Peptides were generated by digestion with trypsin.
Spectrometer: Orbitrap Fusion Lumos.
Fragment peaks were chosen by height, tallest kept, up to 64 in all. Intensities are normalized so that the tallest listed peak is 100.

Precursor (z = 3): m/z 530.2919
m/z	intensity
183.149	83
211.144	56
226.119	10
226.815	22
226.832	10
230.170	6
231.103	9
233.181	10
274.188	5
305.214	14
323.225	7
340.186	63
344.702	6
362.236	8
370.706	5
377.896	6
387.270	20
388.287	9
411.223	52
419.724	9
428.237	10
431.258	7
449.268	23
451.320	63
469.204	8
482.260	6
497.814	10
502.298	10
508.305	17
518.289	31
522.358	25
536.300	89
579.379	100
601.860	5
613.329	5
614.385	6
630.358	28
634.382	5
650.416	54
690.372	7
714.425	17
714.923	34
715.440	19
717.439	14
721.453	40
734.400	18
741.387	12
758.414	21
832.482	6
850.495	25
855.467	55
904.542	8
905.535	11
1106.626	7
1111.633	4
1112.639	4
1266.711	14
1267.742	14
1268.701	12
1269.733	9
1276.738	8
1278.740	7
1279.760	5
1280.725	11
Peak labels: 274.188 is y2 | 305.214 is intact tag | 362.236 is b1 | 370.706 is y6-18(2+) | 387.270 is y3 | 419.724 is y7-17(2+) | 428.237 is y7(2+) | 431.258 is b2-18 | 449.268 is b2 | 469.204 is internal PQQD | 502.298 is y4 | 508.305 is a3 | 518.289 is b3-18 | 536.300 is b3 | 613.329 is y5-17 | 630.358 is y5 | 734.400 is b5 | 741.387 is y6-17 | 758.414 is y6 | 855.467 is y7
Ranked matches:
1) [+304.2071]-GSSPTPQQDLVR [very high]
Mods: a TMTpro tag on the N-terminus; Formula: C61[13C]7H114N18[15N]2O23; Mass error: -0.2 ppm; Matched intensity: 31%; Backbone bonds with an ion: 9 of 11; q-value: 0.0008